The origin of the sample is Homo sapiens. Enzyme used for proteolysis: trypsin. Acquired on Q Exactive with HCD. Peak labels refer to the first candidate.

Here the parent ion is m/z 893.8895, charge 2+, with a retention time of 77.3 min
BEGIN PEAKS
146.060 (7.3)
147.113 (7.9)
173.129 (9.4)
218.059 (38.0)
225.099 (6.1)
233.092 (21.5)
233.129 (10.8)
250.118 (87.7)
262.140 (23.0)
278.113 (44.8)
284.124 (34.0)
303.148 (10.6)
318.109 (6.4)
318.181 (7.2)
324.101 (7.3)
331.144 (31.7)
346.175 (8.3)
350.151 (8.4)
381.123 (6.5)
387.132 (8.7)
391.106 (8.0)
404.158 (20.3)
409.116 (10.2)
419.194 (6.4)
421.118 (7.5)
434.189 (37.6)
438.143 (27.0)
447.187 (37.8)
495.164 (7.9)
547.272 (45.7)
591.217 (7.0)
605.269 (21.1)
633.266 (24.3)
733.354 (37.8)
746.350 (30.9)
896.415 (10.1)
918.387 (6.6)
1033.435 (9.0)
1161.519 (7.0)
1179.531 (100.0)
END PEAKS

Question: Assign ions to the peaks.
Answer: y1 = 147.113, y2 = 262.140, y4 = 434.189, y5 = 547.272, y6 = 733.354, y7 = 896.415, y10 = 1179.531, b2 = 278.113, b3 = 438.143, b4 = 495.164, y10-H2O = 1161.519, b3-NH3 = 421.118, b5-NH3 = 591.217, a2 = 250.118, internal C[Carbamidomethyl]G = 218.059, internal PGE = 284.124, internal YC[Carbamidomethyl] = 324.101, internal C[Carbamidomethyl]GL = 331.144, internal YW = 350.151, internal YC[Carbamidomethyl]G = 381.123, internal PGEY = 447.187, internal PGEYW = 633.266, internal PGEYWL = 746.350

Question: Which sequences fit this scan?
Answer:
1) NYC[Carbamidomethyl]GLPGEYWLGN[Deamidated]DK (prob. 0.98)

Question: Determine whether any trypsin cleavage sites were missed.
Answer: The peptide contains none.